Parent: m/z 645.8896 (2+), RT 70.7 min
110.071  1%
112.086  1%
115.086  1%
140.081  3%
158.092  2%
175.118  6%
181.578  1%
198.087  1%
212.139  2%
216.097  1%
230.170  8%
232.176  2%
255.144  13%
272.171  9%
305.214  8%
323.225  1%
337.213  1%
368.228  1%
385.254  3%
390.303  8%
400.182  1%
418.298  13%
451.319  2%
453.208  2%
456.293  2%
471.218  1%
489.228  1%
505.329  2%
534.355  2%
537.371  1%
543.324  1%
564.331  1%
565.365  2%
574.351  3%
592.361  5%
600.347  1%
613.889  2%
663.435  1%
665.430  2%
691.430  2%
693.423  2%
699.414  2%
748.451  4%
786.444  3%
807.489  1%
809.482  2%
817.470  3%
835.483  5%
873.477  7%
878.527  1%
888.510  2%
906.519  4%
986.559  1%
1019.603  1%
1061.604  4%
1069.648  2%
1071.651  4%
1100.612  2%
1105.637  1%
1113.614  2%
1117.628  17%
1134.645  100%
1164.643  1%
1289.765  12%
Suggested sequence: [+304.2071]-ISSVGSALPR
Confidence: secure, 99%
Mods: a TMTpro tag on the N-terminus
Formula: C50[13C]7H100N14[15N]2O17
Matched intensity: 38%
Cleavages seen: 9 of 9
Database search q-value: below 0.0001
Protein match: Type 2 phosphatidylinositol 4,5-bisphosphate 4-phosphatase (Pip4p2, Q9CZX7)
Residues: 180-189
Taxon: Mus musculus
Observed mass: 1289.765 Da
Assigned peaks: 112.086 (imm(R-17)); 158.092 (y1-17); 175.118 (y1); 198.087 (int. GSA-18); 216.097 (int. GSA); 255.144 (y2-17); 272.171 (y2); 305.214 (tag ion); 368.228 (y3-17); 385.254 (y3); 390.303 (a1); 418.298 (b1); 456.293 (y4); 505.329 (b2); 543.324 (y5); 574.351 (b3-18); 592.361 (b3); 600.347 (y6); 663.435 (a4); 691.430 (b4); 699.414 (y7); 748.451 (b5); 786.444 (y8); 807.489 (a6); 817.470 (b6-18); 835.483 (b6); 873.477 (y9); 878.527 (a7); 888.510 (b7-18); 906.519 (b7); 1019.603 (b8)

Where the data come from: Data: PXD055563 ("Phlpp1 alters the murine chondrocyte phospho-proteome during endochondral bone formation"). The sample analysed here came from Mus musculus. Experimental condition: material: chondrocytes; extract: total protein (unenriched); fraction: 09. Protein cleavage by trypsin. Tandem mass spectra were obtained on Orbitrap Fusion Lumos.